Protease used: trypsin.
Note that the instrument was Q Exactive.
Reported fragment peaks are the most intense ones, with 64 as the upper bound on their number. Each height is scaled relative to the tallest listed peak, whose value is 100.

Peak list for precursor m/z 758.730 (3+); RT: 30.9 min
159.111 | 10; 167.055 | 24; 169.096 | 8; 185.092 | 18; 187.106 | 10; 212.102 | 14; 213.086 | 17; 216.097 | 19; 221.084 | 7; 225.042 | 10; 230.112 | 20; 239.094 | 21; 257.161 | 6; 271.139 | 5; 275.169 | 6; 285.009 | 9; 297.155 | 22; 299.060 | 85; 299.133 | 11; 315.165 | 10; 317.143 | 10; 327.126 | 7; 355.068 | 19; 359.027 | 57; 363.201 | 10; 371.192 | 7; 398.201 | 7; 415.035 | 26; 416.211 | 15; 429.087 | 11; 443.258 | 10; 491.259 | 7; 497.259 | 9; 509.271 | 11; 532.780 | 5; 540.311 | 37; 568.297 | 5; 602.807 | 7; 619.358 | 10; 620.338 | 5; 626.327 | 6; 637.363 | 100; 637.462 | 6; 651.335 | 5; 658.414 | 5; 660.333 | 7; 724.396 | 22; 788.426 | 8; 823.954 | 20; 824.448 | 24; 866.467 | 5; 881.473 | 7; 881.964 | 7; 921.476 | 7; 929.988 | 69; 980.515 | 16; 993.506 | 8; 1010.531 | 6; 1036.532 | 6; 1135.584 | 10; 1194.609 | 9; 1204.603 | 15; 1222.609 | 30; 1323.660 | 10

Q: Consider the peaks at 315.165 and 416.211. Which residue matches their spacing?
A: The gap is 101.046, which matches threonine (T), residue mass 101.048.

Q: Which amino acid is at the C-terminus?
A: Lysine, i.e. K.

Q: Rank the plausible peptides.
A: VSQTPDASVRPAAQAASPPPAQK
Confidence: very strong, 99%
Next best: none

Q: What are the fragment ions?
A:
a_2: 159.111
b_2-H2O: 169.096
b_2: 187.106
int. AAS-H2O: 212.102
int. AAS: 230.112
y_2-H2O: 257.161
int. AAQ: 271.139
y_2: 275.169
b_3-H2O: 297.155
int. SQT-H2O: 299.133
b_3: 315.165
int. SQT: 317.143
int. PPPA: 363.201
b_4-H2O: 398.201
b_4: 416.211
y_4: 443.258
int. PPPAQ: 491.259
y_5: 540.311
y_6-NH3: 620.338
int. PDASVR: 626.327
y_6: 637.363
y_7: 724.396
y_16²⁺: 788.426
y_17²⁺: 823.954
y_17²⁺ M+1: 824.448
y_9: 866.467
y_19-NH3²⁺: 921.476
y_19²⁺: 929.988
y_20²⁺: 980.515

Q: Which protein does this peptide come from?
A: DNA polymerase III subunit gamma/tau (dnaX, A0A0K2G706), residues 363 to 385.